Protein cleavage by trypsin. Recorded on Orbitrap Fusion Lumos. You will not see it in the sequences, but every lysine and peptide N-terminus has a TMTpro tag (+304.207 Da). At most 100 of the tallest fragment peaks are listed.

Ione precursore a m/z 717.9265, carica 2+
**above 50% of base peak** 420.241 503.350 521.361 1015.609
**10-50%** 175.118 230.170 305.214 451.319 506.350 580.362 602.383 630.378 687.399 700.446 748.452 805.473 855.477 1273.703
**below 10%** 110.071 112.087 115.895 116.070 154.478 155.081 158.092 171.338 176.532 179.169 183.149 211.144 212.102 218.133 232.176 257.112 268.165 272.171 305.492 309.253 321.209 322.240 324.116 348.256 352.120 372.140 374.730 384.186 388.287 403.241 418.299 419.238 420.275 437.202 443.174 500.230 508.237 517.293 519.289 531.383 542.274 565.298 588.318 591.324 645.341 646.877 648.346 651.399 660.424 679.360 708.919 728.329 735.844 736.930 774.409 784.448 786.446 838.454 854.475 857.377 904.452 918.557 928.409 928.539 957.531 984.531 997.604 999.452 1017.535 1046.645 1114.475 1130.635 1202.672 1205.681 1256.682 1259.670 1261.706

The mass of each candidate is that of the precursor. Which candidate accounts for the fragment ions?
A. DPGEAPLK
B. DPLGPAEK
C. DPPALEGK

B

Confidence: confident, 99%
Ion assignments: {"y1": 451.319, "y2": 580.362, "y3": 651.399, "y4": 748.452, "y4^2": 374.730, "y5": 805.473, "y5^2": 403.241, "y6": 918.557, "y7": 1015.609, "b1": 420.241, "b2": 517.293, "b3": 630.378, "b4": 687.399, "b5": 784.448, "b7": 984.531, "y7-H2O": 997.604, "a3": 602.383, "precursor-H2O^2": 708.919, "internal GP": 155.081, "internal PL-CO": 183.149, "internal PL": 211.144, "internal PLG": 268.165, "internal PLGPAE": 565.298, "whole tag": 305.214}